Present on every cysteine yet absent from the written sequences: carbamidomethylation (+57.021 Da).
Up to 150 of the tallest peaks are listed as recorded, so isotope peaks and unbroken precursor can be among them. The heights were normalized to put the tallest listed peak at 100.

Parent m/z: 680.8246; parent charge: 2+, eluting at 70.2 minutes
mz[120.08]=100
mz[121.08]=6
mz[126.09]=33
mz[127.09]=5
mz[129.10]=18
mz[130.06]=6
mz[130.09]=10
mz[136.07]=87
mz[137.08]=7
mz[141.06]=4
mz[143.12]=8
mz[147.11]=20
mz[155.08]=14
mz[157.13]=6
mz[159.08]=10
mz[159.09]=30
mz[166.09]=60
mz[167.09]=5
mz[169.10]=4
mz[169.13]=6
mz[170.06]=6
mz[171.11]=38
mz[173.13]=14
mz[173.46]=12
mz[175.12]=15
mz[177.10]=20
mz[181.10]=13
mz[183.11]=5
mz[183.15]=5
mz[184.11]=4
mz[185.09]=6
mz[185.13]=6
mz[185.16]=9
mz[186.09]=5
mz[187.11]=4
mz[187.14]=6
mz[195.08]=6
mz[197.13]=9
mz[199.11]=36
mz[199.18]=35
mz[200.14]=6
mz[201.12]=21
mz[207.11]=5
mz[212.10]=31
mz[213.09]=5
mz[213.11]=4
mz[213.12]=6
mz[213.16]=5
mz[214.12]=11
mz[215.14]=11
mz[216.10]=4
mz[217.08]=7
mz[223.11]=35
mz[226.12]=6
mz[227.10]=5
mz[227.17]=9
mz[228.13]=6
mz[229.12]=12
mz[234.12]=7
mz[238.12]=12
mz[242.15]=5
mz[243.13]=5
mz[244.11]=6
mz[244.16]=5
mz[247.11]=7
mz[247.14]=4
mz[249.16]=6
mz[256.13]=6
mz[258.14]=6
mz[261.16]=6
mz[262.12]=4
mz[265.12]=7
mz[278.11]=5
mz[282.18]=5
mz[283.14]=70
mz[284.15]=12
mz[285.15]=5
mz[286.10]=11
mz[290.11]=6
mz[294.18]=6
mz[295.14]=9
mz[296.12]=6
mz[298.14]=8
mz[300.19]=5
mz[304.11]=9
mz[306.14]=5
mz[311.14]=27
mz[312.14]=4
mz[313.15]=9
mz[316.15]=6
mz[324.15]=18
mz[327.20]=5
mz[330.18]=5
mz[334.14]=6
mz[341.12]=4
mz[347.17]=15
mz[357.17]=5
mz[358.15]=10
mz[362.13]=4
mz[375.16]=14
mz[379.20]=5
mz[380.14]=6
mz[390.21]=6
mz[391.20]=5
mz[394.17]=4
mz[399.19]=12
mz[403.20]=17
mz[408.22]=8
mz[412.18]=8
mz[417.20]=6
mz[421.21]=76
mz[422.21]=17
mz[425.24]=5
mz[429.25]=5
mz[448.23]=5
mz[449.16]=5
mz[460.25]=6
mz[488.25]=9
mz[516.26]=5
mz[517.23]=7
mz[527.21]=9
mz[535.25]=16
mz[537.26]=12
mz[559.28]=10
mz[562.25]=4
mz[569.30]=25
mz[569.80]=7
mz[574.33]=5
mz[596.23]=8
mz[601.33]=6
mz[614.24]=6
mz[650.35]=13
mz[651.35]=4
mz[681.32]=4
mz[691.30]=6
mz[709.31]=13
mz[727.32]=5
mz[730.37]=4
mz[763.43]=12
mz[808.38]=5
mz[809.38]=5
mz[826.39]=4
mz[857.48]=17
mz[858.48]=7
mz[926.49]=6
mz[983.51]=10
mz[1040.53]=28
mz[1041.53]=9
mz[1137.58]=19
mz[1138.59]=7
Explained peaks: 166.09 is y1 | 223.11 is y2 | 324.15 is y3 | 421.21 is y4 | 535.25 is y5 | 311.14 is b2 | 412.18 is b3 | 527.21 is b4 | 614.24 is b5 | 727.32 is b6 | 826.39 is b7 | 306.14 is y3-H2O | 403.20 is y4-H2O | 517.23 is y5-H2O | 730.37 is y7-NH3 | 394.17 is b3-H2O | 596.23 is b5-H2O | 709.31 is b6-H2O | 808.38 is b7-H2O | 283.14 is a2 | 238.12 is int PTG-H2O | 256.13 is int PTG | 282.18 is int SIV-H2O | 286.10 is int TDS-H2O | 295.14 is int NPT-H2O | 298.14 is int DSI-H2O | 300.19 is int SIV | 304.11 is int TDS | 313.15 is int NPT | 316.15 is int DSI | 327.20 is int IVN | 362.13 is int YTD-H2O | 380.14 is int YTD | 417.20 is int TDSI | 120.08 is imm F | 136.07 is imm Y | 121.08 is imm F M+1 | 137.08 is imm Y M+1 | 167.09 is y1 M+1 | 284.15 is a2 M+1 | 312.14 is b2 M+1 | 422.21 is y4 M+1 | 809.38 is b7-H2O M+1
Call: FYTDSIVNPTGF, 99%
Mods: none
Formula: C64H89N13O20
Monoisotopic mass: 1359.6347 Da
Precursor mass error: -0.0 ppm
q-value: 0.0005

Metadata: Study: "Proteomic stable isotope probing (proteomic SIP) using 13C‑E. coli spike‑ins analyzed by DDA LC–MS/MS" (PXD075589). The sample: organism: mouse gut microbiome with Escherichia coli spike-in; material: feces peptides spiked with E. coli peptides; treatment: 13C-labeled E. coli peptide spike-in; dose: 50 atom% 13C. Enzymatic digestion was performed using trypsin. Fragment spectra were generated by HCD and measured on Orbitrap Fusion.